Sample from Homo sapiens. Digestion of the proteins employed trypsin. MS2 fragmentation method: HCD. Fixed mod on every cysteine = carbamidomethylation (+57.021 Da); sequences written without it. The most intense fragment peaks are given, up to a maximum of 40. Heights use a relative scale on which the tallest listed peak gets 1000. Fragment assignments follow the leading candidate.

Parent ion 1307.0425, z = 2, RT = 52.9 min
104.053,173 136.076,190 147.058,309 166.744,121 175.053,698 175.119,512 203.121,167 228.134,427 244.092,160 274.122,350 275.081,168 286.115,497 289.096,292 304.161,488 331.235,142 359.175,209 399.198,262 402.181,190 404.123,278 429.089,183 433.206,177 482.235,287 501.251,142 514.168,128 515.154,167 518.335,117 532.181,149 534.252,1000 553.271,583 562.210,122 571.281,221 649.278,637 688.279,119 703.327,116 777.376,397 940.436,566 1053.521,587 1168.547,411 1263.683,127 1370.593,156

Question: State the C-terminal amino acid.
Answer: Arginine (R)

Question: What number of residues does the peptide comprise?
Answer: Number of residues: 21.

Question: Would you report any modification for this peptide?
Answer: Yes, record carbamylation on the N-terminus.

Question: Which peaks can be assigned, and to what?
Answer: y1 at 175.119 | y2 at 304.161 | y3 at 433.206 | y4 at 534.252 | y5 at 649.278 | y6 at 777.376 | y7 at 940.436 | y8 at 1053.521 | y9 at 1168.547 | b1 at 175.053 | b2 at 274.122 | b3 at 402.181 | b4 at 562.210 | a1 at 147.058 | internal VQ at 228.134 | internal NE at 244.092 | internal CN at 275.081 | internal QC at 289.096 | internal CNE at 404.123 | internal QCNE at 532.181 | imm M at 104.053 | imm Y at 136.076

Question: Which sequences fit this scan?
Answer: [Carbamyl]-MVQCNEGAYFSDDIYKDTEER
Probability: 99%

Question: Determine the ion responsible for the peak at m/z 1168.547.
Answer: The ion y9 accounts for m/z 1168.547: the last 9 residues (DIYKDTEER), charge 1+.